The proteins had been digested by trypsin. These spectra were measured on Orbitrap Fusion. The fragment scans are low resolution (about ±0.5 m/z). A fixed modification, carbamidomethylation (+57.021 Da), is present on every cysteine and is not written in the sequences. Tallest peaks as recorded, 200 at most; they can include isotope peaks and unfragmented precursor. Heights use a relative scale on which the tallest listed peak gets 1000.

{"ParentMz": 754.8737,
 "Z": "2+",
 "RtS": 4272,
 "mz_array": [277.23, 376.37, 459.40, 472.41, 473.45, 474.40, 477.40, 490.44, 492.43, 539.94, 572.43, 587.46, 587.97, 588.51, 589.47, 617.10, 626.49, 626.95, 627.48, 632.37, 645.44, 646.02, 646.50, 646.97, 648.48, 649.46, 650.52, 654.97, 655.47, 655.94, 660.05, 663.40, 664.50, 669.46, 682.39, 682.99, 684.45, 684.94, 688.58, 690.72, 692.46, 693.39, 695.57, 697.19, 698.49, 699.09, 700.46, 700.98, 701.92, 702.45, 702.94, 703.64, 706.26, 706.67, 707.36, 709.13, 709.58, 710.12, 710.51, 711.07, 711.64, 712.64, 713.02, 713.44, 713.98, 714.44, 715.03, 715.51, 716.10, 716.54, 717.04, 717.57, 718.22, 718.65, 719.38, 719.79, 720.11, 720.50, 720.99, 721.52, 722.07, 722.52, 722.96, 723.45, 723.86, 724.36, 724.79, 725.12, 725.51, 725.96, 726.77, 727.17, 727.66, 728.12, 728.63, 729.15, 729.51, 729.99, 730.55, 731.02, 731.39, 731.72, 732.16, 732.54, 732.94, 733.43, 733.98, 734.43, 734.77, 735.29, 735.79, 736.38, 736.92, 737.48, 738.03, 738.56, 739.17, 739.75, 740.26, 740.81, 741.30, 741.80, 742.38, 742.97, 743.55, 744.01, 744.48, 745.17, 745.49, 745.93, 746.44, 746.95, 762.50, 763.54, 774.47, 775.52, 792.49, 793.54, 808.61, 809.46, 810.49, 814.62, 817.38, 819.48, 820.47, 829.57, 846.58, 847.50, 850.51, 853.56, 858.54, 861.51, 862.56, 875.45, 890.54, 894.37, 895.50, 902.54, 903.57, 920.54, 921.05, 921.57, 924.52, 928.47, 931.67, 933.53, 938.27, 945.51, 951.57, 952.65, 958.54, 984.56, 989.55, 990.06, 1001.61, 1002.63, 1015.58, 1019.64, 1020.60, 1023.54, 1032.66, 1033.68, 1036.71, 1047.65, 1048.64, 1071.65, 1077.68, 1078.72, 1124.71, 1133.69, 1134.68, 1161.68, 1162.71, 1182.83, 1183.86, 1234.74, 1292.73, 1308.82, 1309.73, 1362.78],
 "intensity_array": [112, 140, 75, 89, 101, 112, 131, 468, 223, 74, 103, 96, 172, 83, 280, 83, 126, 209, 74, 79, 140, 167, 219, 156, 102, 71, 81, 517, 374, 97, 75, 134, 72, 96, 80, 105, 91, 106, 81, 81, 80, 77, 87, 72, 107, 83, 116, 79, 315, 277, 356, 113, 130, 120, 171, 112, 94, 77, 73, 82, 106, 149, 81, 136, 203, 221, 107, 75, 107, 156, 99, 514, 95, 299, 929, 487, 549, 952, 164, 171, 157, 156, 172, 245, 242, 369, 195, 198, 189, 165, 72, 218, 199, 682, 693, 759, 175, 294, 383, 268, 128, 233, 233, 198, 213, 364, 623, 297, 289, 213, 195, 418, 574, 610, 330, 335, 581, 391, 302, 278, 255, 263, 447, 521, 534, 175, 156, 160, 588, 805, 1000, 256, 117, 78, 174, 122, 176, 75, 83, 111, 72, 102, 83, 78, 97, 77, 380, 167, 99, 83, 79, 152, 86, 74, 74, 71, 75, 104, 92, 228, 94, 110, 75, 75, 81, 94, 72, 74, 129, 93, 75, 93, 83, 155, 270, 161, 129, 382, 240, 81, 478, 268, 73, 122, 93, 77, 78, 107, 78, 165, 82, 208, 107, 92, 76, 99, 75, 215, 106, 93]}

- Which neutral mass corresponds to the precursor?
  Neutral mass: 1507.733 Da; formula: (m/z − 1.00728) × 2.

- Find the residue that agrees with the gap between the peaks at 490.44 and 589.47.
  They sit 99.03 apart, and that matches valine (V) (residue mass 99.07).

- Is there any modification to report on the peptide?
  Negative.

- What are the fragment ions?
  376.37 y3
459.40 b4-H2O
477.40 b4
490.44 y4
589.47 y5
645.44 b5-H2O
654.97 y10++
663.40 b5
664.50 b5 isotope
717.57 y6
745.93 precursor-H2O++
774.47 b6-H2O
792.49 b6
793.54 b6 isotope
829.57 y7-NH3
846.58 y7
847.50 y7 isotope
902.54 b7-H2O
920.54 b7
1001.61 b8-H2O
1019.64 b8
1020.60 b8 isotope
1032.66 y8
1033.68 y8 isotope
1133.69 b9
1134.68 b9 isotope
1161.68 y9
1162.71 y9 isotope
1234.74 b10
1308.82 y10
1309.73 y10 isotope
1362.78 b11

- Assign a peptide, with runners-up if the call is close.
  TVFEWEQVNTQK (prob. 99%)

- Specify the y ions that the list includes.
  y3, y4, y5, y6, y7, y8, y9 and y10.

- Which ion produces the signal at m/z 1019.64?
  Ion b8 is the peak at m/z 1019.64: the first 8 residues (TVFEWEQV), charge 1+.

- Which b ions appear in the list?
  b4, b5, b6, b7, b8, b9, b10 and b11.